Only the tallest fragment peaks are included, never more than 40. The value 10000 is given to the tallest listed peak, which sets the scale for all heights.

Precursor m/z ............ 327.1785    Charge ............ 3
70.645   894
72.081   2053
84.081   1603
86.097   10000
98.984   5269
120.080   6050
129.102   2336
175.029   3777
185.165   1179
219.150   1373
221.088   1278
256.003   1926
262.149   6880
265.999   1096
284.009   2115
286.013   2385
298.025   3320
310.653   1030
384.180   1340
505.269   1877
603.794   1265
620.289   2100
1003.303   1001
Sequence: IVFDKDSR
Confidence in the match: good, 90%
Chemical formula: C43H70N12O14
Calculated mass: 978.5134 Da
Bond coverage: 3 of 7
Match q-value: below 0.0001
From protein: NADH oxidase (nox, A0A0H2UQZ4)
Species: Streptococcus pneumoniae
Precursor neutral mass: 978.514 Da
Annotated peaks: y(2) 262.15 | y(4) 505.27 | y(5) 620.29 | y(5)²⁺ 310.65 | a(2) 185.17 | V immonium 72.08 | K-NH3 immonium 84.08 | L/I immonium 86.10 | F immonium 120.08

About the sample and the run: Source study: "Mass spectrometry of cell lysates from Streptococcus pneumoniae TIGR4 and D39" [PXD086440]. Species in the dataset: Streptococcus pneumoniae TIGR4 and Streptococcus pneumoniae D39. Enzymatic digestion was performed using trypsin. Spectra from Q Exactive HF.